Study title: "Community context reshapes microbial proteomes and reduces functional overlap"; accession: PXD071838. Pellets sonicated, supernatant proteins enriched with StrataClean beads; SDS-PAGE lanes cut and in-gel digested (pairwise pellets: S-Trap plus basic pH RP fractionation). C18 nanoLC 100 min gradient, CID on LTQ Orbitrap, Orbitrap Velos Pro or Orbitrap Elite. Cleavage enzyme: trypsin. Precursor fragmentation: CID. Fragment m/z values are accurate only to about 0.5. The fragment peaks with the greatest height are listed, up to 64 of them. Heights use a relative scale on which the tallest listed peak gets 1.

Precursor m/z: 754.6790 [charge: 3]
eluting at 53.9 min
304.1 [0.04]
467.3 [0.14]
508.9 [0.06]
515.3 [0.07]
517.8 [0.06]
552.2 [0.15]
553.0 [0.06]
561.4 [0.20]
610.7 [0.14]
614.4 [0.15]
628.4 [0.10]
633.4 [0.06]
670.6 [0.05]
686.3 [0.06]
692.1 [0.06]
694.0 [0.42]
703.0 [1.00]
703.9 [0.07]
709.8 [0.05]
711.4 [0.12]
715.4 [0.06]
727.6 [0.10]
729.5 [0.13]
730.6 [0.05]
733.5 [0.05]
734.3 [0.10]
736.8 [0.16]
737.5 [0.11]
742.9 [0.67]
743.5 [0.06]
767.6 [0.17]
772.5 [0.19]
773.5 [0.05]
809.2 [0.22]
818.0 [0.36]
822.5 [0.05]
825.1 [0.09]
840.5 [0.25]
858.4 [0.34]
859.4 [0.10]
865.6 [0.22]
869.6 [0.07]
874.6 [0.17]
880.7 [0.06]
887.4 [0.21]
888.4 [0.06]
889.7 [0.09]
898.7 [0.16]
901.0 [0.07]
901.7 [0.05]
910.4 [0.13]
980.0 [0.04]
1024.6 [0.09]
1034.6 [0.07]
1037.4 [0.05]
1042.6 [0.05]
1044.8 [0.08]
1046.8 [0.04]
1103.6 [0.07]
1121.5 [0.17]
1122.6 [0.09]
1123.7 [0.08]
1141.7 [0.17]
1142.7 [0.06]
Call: VADGTALTEPSVSM(+15.99)DGTFYER 99%
Monoisotopic mass: 2261.0158 Da
Mass error: -0.3 ppm
Matched intensity: 74%
Source protein: MBG domain-containing protein (SAMN02745229_04142, A0A1M6GV77)
Protein positions: 217-237
Protein's organism: Butyrivibrio fibrisolvens
Order taken from the database: V1-T5, P10-S11
Assignments:
304.1 [0.04] (y2)
467.3 [0.14] (y3)
508.9 [0.06] (unknown)
515.3 [0.07] (b6)
517.8 [0.06] (y8++)
552.2 [0.15] (unknown)
553.0 [0.06] (unknown)
561.4 [0.20] (y9++)
610.7 [0.14] (y10++)
614.4 [0.15] (y4)
628.4 [0.10] (b7)
633.4 [0.06] (unknown)
670.6 [0.05] (unknown)
686.3 [0.06] (unknown)
692.1 [0.06] (unknown)
694.0 [0.42] (y12-H2O++)
703.0 [1.00] (y12++)
703.9 [0.07] (unknown)
709.8 [0.05] (unknown)
711.4 [0.12] (b8-H2O)
715.4 [0.06] (y5)
727.6 [0.10] (unknown)
729.5 [0.13] (b8)
730.6 [0.05] (b8 M+1)
733.5 [0.05] (unknown)
734.3 [0.10] (unknown)
736.8 [0.16] (unknown)
737.5 [0.11] (unknown)
742.9 [0.67] (unknown)
743.5 [0.06] (unknown)
767.6 [0.17] (y13++)
772.5 [0.19] (y6)
773.5 [0.05] (y6 M+1)
809.2 [0.22] (y14-H2O++)
818.0 [0.36] (y14++)
822.5 [0.05] (unknown)
825.1 [0.09] (b17++)
840.5 [0.25] (b9-H2O)
858.4 [0.34] (b9)
859.4 [0.10] (b9 M+1)
865.6 [0.22] (y15-H2O++)
869.6 [0.07] (unknown)
874.6 [0.17] (y15++)
880.7 [0.06] (unknown)
887.4 [0.21] (y7)
888.4 [0.06] (y7 M+1)
889.7 [0.09] (b18-H2O++)
898.7 [0.16] (b18++)
901.0 [0.07] (y16-H2O++)
901.7 [0.05] (unknown)
910.4 [0.13] (y16++)
980.0 [0.04] (unknown)
1024.6 [0.09] (b11-H2O)
1034.6 [0.07] (y8)
1037.4 [0.05] (unknown)
1042.6 [0.05] (b11)
1044.8 [0.08] (b20++)
1046.8 [0.04] (unknown)
1103.6 [0.07] (y9-H2O)
1121.5 [0.17] (y9)
1122.6 [0.09] (y9 M+1)
1123.7 [0.08] (unknown)
1141.7 [0.17] (b12)
1142.7 [0.06] (b12 M+1)